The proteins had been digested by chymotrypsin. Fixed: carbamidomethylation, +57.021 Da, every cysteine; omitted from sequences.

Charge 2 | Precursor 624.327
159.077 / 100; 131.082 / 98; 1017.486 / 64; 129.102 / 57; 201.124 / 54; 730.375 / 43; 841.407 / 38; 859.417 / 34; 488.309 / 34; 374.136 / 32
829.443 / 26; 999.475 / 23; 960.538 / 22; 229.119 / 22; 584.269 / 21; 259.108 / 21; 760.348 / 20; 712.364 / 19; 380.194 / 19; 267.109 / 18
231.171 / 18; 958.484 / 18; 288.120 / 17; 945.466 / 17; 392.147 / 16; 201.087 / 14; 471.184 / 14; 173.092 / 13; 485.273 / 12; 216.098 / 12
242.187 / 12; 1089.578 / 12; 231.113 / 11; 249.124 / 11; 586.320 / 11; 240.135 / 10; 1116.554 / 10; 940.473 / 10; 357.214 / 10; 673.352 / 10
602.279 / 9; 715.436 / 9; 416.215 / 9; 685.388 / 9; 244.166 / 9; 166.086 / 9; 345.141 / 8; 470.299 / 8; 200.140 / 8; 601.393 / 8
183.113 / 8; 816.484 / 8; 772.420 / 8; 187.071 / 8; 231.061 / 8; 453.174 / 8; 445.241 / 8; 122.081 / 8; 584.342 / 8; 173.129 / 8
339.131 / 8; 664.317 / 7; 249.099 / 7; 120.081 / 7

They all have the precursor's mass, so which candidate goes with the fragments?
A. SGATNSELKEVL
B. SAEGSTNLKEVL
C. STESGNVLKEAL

B fits best.

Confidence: near certain
Labelled peaks: 131.082 is a(2) | 159.077 is b(2) | 231.171 is y(2) | 288.120 is b(3) | 345.141 is b(4) | 357.214 is internal KEV | 416.215 is internal STNL | 470.299 is y(4)-H2O | 485.273 is internal NLKE | 488.309 is y(4) | 601.393 is y(5) | 715.436 is y(6) | 760.348 is b(8) | 816.484 is y(7) | 960.538 is y(9) | 999.475 is b(10)-H2O | 1017.486 is b(10) | 1089.578 is y(10) | 1116.554 is b(11)